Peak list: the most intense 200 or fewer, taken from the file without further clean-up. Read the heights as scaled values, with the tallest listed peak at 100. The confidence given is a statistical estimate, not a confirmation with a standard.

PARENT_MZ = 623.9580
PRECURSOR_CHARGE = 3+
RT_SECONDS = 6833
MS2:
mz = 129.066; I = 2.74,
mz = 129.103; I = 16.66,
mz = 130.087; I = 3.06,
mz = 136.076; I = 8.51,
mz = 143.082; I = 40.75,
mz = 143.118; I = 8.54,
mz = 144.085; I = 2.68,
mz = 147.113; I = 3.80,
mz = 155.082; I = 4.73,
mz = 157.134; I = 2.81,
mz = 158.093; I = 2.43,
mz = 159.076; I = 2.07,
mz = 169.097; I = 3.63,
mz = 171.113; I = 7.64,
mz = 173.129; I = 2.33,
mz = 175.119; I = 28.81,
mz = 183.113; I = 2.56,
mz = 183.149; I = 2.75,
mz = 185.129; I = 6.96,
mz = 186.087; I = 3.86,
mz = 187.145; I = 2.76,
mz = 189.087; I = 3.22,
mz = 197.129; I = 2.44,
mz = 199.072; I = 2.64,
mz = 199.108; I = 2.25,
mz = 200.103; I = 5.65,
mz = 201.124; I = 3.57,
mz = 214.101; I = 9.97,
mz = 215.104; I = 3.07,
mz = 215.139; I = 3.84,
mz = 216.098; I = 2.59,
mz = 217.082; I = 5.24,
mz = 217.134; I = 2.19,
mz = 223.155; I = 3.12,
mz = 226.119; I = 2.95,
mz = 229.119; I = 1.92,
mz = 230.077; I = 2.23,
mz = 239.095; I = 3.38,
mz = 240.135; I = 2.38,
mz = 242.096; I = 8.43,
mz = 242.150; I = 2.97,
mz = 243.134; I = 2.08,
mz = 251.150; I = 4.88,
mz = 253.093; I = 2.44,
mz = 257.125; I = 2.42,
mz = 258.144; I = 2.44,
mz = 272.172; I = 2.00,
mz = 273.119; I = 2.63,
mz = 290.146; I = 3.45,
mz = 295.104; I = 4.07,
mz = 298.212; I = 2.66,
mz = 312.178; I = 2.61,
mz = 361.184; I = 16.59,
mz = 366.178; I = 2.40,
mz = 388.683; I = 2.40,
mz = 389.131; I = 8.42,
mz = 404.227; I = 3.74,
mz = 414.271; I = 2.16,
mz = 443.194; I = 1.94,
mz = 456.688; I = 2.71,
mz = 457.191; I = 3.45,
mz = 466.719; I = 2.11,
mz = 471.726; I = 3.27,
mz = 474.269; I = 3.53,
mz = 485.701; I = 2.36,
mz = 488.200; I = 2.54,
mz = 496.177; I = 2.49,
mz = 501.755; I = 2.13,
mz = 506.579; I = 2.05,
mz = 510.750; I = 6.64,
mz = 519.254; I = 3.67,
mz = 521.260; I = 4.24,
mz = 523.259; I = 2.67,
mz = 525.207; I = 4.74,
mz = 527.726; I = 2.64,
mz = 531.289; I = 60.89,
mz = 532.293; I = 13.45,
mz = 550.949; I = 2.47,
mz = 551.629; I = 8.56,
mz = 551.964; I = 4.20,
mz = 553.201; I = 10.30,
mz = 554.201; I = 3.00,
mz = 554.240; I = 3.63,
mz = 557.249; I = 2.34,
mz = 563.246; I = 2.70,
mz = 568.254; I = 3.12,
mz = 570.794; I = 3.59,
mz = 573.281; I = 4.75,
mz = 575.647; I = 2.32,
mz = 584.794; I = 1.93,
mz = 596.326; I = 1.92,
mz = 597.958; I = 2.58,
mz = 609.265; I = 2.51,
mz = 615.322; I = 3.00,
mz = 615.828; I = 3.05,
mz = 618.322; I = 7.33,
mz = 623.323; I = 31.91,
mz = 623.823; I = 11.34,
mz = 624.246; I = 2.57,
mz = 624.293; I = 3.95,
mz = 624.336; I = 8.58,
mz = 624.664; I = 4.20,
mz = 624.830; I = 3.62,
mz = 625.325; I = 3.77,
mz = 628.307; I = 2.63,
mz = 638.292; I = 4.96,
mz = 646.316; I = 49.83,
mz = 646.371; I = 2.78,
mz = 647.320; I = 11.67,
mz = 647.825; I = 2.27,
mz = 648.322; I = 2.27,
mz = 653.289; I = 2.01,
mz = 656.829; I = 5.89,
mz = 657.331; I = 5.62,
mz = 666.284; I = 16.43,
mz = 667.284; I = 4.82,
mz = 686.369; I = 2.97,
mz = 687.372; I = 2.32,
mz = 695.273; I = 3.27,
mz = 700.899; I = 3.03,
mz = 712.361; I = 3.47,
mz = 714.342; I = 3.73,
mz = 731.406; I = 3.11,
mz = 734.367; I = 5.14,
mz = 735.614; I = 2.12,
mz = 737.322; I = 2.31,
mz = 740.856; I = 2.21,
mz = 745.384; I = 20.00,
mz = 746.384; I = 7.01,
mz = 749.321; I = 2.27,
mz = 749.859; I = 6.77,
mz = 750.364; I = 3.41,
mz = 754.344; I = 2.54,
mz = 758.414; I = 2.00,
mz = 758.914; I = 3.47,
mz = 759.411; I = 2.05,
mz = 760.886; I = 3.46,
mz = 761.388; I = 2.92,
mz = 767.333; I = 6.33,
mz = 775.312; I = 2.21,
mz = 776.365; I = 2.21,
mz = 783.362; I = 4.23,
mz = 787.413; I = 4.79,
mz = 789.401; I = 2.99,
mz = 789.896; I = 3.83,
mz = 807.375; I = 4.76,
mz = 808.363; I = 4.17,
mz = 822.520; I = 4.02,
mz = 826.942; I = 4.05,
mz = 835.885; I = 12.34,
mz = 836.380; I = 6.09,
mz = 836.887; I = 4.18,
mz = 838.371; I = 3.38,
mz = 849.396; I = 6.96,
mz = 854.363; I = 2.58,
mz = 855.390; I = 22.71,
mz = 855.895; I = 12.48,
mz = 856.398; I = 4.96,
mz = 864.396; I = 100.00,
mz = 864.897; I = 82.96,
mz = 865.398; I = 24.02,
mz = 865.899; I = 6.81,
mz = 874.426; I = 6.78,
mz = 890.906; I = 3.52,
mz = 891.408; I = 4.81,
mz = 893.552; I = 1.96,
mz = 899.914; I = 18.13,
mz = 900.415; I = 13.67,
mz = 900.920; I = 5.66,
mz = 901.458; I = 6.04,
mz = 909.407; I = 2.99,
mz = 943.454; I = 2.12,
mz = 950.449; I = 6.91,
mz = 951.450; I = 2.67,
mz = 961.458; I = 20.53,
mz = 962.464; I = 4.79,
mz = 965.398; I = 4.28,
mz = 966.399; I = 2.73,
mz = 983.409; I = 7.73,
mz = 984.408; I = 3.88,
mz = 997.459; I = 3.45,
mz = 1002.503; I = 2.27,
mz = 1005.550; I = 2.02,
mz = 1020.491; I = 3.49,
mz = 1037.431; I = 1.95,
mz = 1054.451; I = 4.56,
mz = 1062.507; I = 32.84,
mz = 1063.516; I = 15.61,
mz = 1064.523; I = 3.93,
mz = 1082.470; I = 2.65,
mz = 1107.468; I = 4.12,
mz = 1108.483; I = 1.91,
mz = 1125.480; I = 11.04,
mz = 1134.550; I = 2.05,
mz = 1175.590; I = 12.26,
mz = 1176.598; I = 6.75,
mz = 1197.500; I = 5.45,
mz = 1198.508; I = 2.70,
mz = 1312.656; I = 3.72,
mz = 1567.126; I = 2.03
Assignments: y1 (175.12); y2 (290.15); y3 (361.18); y4 (474.27); y5 (531.29); y6 (646.32); y7 (745.38); y8 (874.43); y9 (961.46); y10 (1062.51); y11 (1175.59); y12 (1312.66); y12++ (656.83); y13++ (714.34); y14++ (749.86); y15++ (807.38); y16++ (835.89); y17++ (864.40); y18++ (899.91); b2 (143.08); b3 (200.10); b4 (257.13); b8 (695.27); b9 (808.36); b10 (909.41); b12 (1125.48); b12++ (563.25); y1-NH3 (158.09); y2-NH3 (273.12); y6-H2O (628.31); y9-H2O (943.45); y14-H2O++ (740.86); y17-H2O++ (855.39); y18-H2O++ (890.91); b12-H2O (1107.47); b12-H2O++ (554.24); a8 (667.28); internal-AG (129.07); internal-GL-CO (143.12); internal-LA-CO (157.13); internal-GL (171.11); internal-LA (185.13); internal-AGG (186.09); internal-LT-CO (187.15); internal-TS (189.09); internal-LT-H2O (197.13); internal-SE-H2O (199.07); internal-EV-CO (201.12); internal-VD (215.10); internal-LT (215.14); internal-SE (217.08); internal-HL-CO (223.16); internal-EV (229.12); internal-GGD (230.08); internal-GLA (242.15); internal-HL (251.15); internal-DH (253.09); internal-DHL (366.18); b2 iso1 (144.09); y5 iso1 (532.29); y6 iso1 (647.32); y6 iso2 (648.32); y12++ iso1 (657.33); y7 iso1 (746.38); y14++ iso1 (750.36); y16++ iso1 (836.38); y16++ iso2 (836.89); y17-H2O++ iso1 (855.90); y17-H2O++ iso2 (856.40); y17++ iso1 (864.90); y17++ iso2 (865.40); y17++ iso3 (865.90); y18-H2O++ iso1 (891.41); y18++ iso1 (900.42); y18++ iso2 (900.92); y9 iso1 (962.46); y10 iso1 (1063.52); y10 iso2 (1064.52); y11 iso1 (1176.60)
Rank 1: AAGGDADHLTSEVDGLADR, probability 0.99
Mods: none; Formula: C75H120N24O32; Theoretical neutral mass: 1868.8500 Da; Explained intensity: 63%; Backbone bonds with an ion: 18 of 18; Measured neutral mass: 1868.852 Da; Order not shown by the fragments: none

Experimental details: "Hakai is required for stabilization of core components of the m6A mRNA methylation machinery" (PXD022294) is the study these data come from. Sample: Drosophila melanogaster. The sample: strain: S2R+; material: cells; genotype: control knockdown (lacZ dsRNA). The proteins underwent trypsin digestion. Instrument: Q Exactive Plus (fragmentation by HCD).